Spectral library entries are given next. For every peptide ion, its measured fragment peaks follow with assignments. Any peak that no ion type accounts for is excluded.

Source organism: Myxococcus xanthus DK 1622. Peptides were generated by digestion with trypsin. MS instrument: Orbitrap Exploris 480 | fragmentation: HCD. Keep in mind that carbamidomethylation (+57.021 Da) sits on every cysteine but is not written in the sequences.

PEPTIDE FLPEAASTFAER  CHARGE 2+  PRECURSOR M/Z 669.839
261.158: 7 = b2
298.140: 15 = int. PEA
369.175: 5 = int. PEAA
522.267: 4 = y4
530.755: 8 = y10-H2O++
539.762: 100 = y10++
623.321: 6 = y5
710.348: 17 = y6
781.385: 20 = y7
852.420: 46 = y8
981.462: 20 = y9
1078.516: 47 = y10
Conf.: secure, 99%

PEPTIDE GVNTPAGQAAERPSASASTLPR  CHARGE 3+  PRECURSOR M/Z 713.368
255.146: 1 = y2-NH3
271.140: 8 = b3
272.172: 1 = y2
327.166: 6 = int. TPAG
328.165: 1 = int. AGQA
344.194: 3 = a4
354.177: 4 = b4-H2O
372.188: 9 = b4
571.819: 3 = y11++
623.327: 4 = y19+++
636.339: 1 = y12++
671.857: 4 = y13++
707.371: 18 = y14++
771.409: 4 = y15++
799.916: 13 = y16++
835.433: 10 = y17++
874.958: 1 = y18-H2O++
875.465: 2 = y18-H2O++ 13C
883.962: 100 = y18++
925.964: 1 = y19-NH3++
934.484: 11 = y19++
982.500: 2 = b21++
982.994: 4 = y20-NH3++
986.534: 2 = y10
991.502: 10 = y20++
Conf.: secure, 99%